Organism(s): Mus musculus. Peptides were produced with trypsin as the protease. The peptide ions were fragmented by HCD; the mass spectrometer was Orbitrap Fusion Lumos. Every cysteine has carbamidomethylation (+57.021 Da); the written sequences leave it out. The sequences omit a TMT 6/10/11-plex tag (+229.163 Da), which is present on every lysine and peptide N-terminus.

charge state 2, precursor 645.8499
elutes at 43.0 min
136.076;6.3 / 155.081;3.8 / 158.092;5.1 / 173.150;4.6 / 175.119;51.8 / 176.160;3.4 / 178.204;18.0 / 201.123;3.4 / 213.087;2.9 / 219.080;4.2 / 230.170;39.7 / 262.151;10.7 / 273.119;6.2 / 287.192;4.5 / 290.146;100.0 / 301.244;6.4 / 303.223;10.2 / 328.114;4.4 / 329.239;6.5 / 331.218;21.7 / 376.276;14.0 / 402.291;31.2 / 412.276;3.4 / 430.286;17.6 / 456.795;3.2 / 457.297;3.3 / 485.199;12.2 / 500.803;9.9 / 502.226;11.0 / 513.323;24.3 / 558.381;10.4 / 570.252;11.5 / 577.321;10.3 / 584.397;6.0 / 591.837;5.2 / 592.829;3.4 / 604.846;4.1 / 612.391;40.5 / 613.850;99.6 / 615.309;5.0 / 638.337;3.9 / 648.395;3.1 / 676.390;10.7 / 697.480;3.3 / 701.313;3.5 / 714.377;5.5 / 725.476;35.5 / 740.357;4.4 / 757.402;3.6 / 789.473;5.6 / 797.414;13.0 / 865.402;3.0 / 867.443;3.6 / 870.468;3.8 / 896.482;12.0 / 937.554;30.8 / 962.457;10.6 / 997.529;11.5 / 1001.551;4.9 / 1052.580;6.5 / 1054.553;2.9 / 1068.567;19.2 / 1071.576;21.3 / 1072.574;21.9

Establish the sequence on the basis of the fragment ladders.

A precursor at m/z 645.8499 with charge 2+ means a neutral mass of 1289.685 Da.

y series, read from the C-terminus, beginning at water plus a proton (19.018):
y1 175.119: +156.101 = R
y2 290.146: +115.027 = D
y4 502.226: +212.080 = a gap that fits D + P (order open)
y5 615.309: +113.083 = L/I
y6 714.377: +99.068 = V
Interval from the last y ion to the full peptide (MH+): 576.32 = unidentified residues

b-ion series, N-terminus onward, starting at 1.007 (a proton):
b1 331.218: +330.211 = T with the terminal +229.16
b2 430.286: +99.068 = V
b3 577.321: +147.035 = M(+15.99)
b4 676.390: +99.069 = V
b5 789.473: +113.083 = L/I
b7 1001.551: +212.078 = a gap that fits D + P (order open)
From the end of the b ladder to the whole peptide (MH+, less water): 271.13 = a gap that fits D + R (order open)

The steps fix TVM[+15.9949]VL[212.078]DR, where a mass stands for residues that they leave open. Each L may be isoleucine.

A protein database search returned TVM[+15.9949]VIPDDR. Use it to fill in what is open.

212.078: PD, 212.080 by calculation
Whole peptide: calculated 1289.685 Da, measured 1289.685.

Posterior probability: 99%
Labelled peaks:
175.119,y1
290.146,y2
502.226,y4
615.309,y5
714.377,y6
331.218,b1
430.286,b2
577.321,b3
676.390,b4
789.473,b5
1001.551,b7
158.092,y1-NH3
273.119,y2-NH3
485.199,y4-NH3
797.414,y7-CH4SO
896.482,y8-CH4SO
412.276,b2-H2O
513.323,b3-CH4SO
612.391,b4-CH4SO
725.476,b5-CH4SO
937.554,b7-CH4SO
1052.580,b8-CH4SO
303.223,a1
402.291,a2
648.395,a4
613.850,p-CH4SO^2+
328.114,int PDD
230.170,intact tag